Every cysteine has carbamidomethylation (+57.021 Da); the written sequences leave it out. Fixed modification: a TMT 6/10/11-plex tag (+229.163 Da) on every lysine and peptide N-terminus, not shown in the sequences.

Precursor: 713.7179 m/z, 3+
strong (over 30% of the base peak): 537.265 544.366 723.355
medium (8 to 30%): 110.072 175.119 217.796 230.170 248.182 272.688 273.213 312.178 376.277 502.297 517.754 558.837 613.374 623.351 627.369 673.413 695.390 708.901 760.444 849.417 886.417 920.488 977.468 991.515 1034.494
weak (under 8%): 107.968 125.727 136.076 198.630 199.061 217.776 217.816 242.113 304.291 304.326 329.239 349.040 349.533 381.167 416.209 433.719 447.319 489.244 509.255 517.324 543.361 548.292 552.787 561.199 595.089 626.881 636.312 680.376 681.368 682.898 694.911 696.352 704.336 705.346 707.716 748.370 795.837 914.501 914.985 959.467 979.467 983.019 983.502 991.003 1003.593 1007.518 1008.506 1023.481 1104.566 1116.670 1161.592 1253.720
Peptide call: SKAEELHYPQGEHR 0.80
Precursor neutral mass: 2138.132 Da
Fragment annotation: 110.07 = imm. H, 136.08 = imm. Y, 175.12 = y1, 230.17 = intact tag, 312.18 = y2, 502.30 = b5 2+, 558.84 = b6 2+, 627.37 = b7 2+, 705.35 = y6-H2O, 707.72 = parent-H2O 3+, 708.90 = b8 2+, 723.36 = y6, 886.42 = y7, 914.50 = b12 2+, 983.02 = b13 2+, 1003.59 = b5, 1023.48 = y8, 1116.67 = b6, 1253.72 = b7

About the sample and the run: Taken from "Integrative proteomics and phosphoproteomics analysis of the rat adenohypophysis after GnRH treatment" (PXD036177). The analysed material came from Rattus norvegicus. Sample details: material: adenohypophysis; multiplexed conditions: negative control and GnRH (gonadorelin) treated. Enzyme: trypsin. Instrument = Q Exactive HF; fragmentation = HCD.